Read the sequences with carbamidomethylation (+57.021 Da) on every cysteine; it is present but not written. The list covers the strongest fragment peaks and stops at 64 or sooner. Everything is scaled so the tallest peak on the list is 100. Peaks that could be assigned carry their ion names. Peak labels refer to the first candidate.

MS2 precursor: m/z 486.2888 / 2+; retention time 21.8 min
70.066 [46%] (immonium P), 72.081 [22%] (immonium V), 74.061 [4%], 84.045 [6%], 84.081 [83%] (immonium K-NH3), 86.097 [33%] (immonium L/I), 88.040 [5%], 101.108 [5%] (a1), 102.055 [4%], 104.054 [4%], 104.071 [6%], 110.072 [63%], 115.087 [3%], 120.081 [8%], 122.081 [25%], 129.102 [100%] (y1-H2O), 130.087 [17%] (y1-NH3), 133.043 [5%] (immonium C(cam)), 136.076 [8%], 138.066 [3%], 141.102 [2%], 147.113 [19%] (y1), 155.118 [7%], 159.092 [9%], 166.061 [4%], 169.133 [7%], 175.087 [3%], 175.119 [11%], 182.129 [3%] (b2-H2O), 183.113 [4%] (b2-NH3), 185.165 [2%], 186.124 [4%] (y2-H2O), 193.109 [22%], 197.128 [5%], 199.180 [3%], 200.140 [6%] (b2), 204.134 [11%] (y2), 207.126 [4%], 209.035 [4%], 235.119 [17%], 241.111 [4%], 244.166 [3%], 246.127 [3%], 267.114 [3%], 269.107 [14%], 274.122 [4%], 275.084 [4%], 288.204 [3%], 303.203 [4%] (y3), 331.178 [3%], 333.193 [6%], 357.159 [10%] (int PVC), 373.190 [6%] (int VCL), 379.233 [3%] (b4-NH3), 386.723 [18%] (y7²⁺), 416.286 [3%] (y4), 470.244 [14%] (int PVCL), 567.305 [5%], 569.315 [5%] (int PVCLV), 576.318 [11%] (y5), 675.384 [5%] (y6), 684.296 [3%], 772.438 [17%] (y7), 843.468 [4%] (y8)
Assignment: KAPVCLVGK
Est. probability: 99%
PTMs: only the fixed ones | Chemical formula: C43H78N12O11S | Mass error: -0.3 ppm | Protein match: Cytosol aminopeptidase (M513_04523, A0A085N619) | Position in protein: 281-289 | Taxon: Trichuris suis | Order not fixed by the main ion series: none

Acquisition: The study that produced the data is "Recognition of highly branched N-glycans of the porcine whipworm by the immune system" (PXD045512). Biological source: Trichuris suis. The protease here was trypsin. Spectra were acquired on Q Exactive.